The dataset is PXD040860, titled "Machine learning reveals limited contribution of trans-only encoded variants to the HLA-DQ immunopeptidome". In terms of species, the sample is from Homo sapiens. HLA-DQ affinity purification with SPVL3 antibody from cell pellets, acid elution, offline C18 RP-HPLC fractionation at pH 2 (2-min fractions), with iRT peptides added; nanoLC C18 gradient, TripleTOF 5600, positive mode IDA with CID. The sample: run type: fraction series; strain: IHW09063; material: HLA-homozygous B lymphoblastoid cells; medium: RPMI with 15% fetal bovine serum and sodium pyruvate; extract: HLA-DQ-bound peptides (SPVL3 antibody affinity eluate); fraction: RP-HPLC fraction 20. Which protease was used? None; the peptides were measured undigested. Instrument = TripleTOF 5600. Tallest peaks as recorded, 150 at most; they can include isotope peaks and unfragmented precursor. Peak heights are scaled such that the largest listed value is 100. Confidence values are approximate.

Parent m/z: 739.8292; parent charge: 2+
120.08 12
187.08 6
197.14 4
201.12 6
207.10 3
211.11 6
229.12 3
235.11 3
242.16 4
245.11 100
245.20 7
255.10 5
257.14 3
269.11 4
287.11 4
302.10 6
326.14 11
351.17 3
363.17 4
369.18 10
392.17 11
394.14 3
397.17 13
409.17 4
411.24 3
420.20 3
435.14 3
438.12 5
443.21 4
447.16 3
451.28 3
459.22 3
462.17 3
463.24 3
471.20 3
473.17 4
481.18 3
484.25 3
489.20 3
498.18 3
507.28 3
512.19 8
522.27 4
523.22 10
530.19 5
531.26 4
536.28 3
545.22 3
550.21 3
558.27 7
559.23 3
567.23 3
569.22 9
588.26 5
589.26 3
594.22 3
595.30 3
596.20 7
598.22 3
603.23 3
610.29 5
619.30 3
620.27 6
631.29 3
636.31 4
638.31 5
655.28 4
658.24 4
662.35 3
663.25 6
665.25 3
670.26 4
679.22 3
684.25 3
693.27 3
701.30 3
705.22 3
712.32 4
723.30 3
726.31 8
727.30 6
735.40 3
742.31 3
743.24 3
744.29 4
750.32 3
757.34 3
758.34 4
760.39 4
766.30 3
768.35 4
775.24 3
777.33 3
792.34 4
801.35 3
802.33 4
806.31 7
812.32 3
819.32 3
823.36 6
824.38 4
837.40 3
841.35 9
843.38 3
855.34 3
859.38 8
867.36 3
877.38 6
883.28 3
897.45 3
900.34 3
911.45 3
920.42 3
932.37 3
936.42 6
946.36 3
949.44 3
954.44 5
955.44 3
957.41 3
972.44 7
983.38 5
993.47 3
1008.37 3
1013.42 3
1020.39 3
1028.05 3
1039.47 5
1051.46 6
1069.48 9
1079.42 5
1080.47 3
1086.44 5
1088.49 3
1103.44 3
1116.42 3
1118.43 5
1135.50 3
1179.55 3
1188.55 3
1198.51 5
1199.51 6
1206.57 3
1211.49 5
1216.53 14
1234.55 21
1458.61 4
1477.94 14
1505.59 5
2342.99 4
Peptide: EVDADGNGTIDFPE
Confidence: 0.99
Precursor mass error: +15.5 ppm
Bonds covered: 8 of 13
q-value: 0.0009
Taxon: Homo sapiens
Observed mass: 1477.644 Da
Peak annotations: 120.08 -> imm. F; 201.12 -> a2; 211.11 -> b2-H2O; 229.12 -> b2; 245.11 -> y2; 302.10 -> internal DAD; 326.14 -> b3-H2O; 392.17 -> y3; 397.17 -> b4-H2O; 489.20 -> y4-H2O; 512.19 -> b5-H2O; 530.19 -> b5; 569.22 -> b6-H2O; 620.27 -> y5; 684.25 -> b7-NH3; 701.30 -> b7; 841.35 -> b9-H2O; 859.38 -> b9; 932.37 -> y9-NH3; 949.44 -> y9; 954.44 -> b10-H2O; 955.44 -> b10-H2O+i; 972.44 -> b10; 1069.48 -> b11-H2O; 1118.43 -> y11-NH3; 1135.50 -> y11; 1216.53 -> b12-H2O; 1234.55 -> b12